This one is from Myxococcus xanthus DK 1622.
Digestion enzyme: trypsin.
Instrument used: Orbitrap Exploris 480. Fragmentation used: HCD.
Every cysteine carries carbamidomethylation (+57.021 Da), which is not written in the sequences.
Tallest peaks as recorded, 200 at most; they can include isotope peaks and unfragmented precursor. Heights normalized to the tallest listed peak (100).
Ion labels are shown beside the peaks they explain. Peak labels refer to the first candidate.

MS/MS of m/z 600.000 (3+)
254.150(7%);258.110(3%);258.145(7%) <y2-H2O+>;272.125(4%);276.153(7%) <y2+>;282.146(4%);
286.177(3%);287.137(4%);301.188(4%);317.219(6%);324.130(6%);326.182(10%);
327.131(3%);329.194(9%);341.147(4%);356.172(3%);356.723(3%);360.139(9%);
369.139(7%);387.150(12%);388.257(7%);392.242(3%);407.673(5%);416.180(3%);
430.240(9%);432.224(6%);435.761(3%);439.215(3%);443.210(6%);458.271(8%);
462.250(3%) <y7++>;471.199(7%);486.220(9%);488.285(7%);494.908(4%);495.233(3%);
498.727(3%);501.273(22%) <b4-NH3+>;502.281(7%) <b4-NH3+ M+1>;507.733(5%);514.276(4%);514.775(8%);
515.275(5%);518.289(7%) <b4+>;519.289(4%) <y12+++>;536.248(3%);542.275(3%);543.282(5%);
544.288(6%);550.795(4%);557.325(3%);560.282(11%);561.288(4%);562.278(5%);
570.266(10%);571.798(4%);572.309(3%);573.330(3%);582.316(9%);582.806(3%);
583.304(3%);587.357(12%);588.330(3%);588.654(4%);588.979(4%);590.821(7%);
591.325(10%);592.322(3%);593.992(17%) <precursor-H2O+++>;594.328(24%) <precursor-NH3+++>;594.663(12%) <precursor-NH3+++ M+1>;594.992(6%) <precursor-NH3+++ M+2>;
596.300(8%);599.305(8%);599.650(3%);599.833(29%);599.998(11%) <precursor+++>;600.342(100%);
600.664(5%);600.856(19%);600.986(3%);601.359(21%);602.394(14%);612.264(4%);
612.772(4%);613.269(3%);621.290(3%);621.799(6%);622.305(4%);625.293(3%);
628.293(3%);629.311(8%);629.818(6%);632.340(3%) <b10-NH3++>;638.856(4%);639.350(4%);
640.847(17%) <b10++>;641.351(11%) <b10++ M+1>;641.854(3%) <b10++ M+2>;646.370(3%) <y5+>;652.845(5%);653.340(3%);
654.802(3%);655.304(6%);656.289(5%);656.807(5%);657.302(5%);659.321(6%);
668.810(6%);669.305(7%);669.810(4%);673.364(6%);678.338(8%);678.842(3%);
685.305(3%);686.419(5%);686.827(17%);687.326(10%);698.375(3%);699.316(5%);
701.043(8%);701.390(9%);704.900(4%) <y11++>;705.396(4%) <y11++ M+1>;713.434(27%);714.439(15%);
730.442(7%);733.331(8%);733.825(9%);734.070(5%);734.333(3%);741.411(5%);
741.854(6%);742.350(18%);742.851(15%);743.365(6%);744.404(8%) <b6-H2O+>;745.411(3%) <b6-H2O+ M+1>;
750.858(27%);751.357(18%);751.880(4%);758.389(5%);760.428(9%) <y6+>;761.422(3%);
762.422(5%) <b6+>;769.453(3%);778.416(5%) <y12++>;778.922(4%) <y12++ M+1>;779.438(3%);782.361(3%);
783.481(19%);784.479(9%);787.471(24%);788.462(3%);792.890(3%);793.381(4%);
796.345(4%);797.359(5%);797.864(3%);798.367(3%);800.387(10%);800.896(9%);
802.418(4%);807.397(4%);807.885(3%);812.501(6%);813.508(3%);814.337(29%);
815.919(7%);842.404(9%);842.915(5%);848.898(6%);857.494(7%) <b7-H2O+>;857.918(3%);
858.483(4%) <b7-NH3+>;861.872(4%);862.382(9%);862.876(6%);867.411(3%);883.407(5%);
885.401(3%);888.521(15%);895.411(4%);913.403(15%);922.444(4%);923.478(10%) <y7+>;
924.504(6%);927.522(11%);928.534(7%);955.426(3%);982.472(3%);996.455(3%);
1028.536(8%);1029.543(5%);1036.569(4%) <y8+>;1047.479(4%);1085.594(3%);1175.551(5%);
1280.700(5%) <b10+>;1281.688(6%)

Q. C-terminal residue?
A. The residue is lysine (K).

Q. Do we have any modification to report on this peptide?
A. Negative.

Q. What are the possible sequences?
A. ELFKPFIYNKLEEK
Confidence in the match: 99%